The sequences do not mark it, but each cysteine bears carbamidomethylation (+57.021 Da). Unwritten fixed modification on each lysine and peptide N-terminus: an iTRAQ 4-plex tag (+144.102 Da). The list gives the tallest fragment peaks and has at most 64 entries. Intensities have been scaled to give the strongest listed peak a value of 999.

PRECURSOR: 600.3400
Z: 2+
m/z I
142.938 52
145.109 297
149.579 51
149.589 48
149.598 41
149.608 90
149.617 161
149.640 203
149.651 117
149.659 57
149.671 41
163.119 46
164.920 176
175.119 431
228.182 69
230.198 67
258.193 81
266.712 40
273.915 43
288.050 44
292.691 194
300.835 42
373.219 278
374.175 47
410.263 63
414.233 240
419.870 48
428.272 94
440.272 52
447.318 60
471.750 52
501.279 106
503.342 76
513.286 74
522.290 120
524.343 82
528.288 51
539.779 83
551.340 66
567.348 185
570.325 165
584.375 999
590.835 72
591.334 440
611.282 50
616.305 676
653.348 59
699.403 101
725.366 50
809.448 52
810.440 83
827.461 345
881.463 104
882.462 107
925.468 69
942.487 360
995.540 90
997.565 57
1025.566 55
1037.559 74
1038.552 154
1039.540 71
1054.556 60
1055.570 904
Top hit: LDQDHKR
Reliability: secure
PTMs: only the fixed ones; Elemental formula: C45[13C]6H86N16[15N]2O15; Monoisotopic mass: 1198.6662 Da; Share of listed intensity explained: 56%; Backbone bonds with an ion: 6 of 6; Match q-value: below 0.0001; Residues whose order the peaks leave open: none
Ions assigned:
175.119 y1
447.318 y2
584.375 y3
699.403 y4
827.461 y5
414.233 y5 2+
942.487 y6
471.750 y6 2+
258.193 b1
373.219 b2
501.279 b3
616.305 b4
1025.566 b6
513.286 b6 2+
567.348 y3-NH3
809.448 y5-H2O
810.440 y5-NH3
925.468 y6-NH3
230.198 a1
997.565 a6
591.334 precursor-H2O 2+
410.263 int(HK)
653.348 int(QDHK)
145.109 intact tag

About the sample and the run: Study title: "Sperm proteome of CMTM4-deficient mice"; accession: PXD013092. Taxonomy: Mus musculus. Experimental condition: material: sperm; itraq mix: Cmtm4 knockout and wild type. Cleaved with trypsin. What were the spectra measured on? Q Exactive.